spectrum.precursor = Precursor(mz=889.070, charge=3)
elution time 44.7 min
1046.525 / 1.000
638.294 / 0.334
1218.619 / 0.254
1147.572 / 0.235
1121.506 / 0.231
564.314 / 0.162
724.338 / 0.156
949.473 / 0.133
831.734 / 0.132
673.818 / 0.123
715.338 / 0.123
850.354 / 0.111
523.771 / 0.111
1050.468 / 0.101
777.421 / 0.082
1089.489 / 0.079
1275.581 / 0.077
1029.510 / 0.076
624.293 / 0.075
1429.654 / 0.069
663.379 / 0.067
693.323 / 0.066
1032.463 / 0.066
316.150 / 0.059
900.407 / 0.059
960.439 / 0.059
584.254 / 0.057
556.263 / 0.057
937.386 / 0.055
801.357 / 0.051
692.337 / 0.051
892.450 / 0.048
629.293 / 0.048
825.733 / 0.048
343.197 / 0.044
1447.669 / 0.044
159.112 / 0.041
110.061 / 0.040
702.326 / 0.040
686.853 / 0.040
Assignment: EGDIYQDLGRQDGDTYDTLHPEK
Estimated confidence: toss-up
Precursor neutral mass: 2664.188 Da
Identified fragments: 1275.58 b11 | 638.29 b11²⁺ | 1447.67 b13 | 724.34 b13²⁺ | 629.29 b11-H2O²⁺ | 1429.65 b13-H2O

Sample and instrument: Sample: Cyprinus carpio. The study examines how common carp skin mucus proteins change after exposure to the ciliate parasite Ichthyophthirius multifiliis. Fish were exposed by cohabitation with naturally infected gourami, and their skin mucus was sampled at 1 and 9 days post-exposure, alongside non-exposed controls (3 fish per group). Digestion protease: trypsin. The experiment used TripleTOF 5600 as its mass spectrometer.